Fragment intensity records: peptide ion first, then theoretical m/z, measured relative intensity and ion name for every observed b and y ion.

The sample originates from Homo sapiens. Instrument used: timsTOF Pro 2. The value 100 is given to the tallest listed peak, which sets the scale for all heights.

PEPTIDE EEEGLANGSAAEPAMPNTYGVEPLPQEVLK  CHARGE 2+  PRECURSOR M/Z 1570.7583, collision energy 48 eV
629.278 97 b6
713.419 76 y6
923.556 98 y8
958.411 76 b10
1029.448 100 b11
1158.491 75 b12
1208.688 46 y11
1457.621 44 b15
1683.895 47 y15

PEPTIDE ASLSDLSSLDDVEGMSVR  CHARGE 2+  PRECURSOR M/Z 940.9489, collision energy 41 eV
361.219 100 y3
549.281 43 y5
678.324 74 y6
777.392 45 y7
1294.594 61 y12
1407.678 49 y13

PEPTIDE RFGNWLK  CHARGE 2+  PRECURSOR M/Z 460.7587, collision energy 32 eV
260.197 96 y2
304.177 66 b2
361.198 38 b3
446.276 41 y3
475.241 100 b4
617.341 41 y5
661.320 86 b5
764.409 61 y6
774.405 35 b6

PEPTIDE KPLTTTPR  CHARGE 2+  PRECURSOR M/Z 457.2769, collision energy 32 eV
339.239 90 b3
373.219 74 y3
575.315 100 y5
688.399 55 y6
785.452 26 y7

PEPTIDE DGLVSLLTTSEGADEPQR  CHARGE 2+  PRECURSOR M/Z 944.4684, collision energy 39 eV
286.140 48 b3
385.208 25 b4
400.230 37 y3
472.240 19 b5
529.273 55 y4
585.324 36 b6
644.300 41 y5
698.408 51 b7
772.358 31 y7
799.456 100 b8
900.504 9 b9
901.401 44 y8
987.536 33 b10
988.433 83 y9
1089.481 24 y10
1116.578 18 b11
1190.528 25 y11
1303.612 38 y12
1359.664 31 b14
1416.697 18 y13
1488.706 13 b15
1503.729 17 y14

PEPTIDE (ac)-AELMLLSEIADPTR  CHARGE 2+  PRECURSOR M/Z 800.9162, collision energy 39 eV
243.098 52 b2
356.182 51 b3
373.219 63 y3
487.222 100 b4
488.246 44 y4
559.283 49 y5
600.306 35 b5
672.367 5 y6
713.390 27 b6
801.410 21 y7
888.442 41 y8
1001.526 33 y9
1114.610 28 y10
1245.651 5 y11

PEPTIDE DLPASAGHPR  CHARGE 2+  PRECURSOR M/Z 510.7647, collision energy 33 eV
466.252 64 y4
537.289 100 y5
555.277 46 b6
624.321 93 y6
749.358 71 b8
792.411 61 y8
846.410 58 b9

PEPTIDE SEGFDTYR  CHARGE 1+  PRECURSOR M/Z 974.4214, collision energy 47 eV
217.082 80 b2
439.230 100 y3
536.199 13 b5
554.257 39 y4
637.246 13 b6
758.347 43 y6

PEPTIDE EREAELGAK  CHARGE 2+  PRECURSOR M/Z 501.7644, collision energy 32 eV
275.171 64 y3
486.231 91 b4
615.273 67 b5
717.378 53 y7
785.379 71 b7
856.416 100 b8

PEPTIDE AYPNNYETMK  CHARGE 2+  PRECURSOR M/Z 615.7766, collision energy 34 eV
379.201 100 y3
508.244 50 y4
671.307 37 y5
785.350 43 y6
899.393 74 y7
996.445 40 y8

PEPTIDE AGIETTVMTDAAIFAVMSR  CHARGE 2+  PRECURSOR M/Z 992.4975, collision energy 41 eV
242.150 53 b3
371.193 23 b4
393.191 28 y3
472.240 6 b5
492.260 6 y4
563.297 58 y5
573.288 100 b6
672.356 28 b7
710.365 32 y6
803.397 36 b8
823.449 31 y7
894.487 28 y8
904.444 34 b9
965.524 35 y9
1080.551 24 y10
1181.598 23 y11
1312.639 15 y12
1411.707 32 y13
1512.755 30 y14

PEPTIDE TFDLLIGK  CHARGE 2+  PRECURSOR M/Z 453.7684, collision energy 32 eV
317.218 95 y3
364.150 100 b3
430.302 43 y4
543.386 94 y5
658.413 71 y6
805.482 15 y7

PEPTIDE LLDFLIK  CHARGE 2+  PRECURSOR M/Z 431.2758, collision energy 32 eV
260.197 74 y2
373.281 100 y3
520.349 66 y4
635.376 49 y5
748.460 76 y6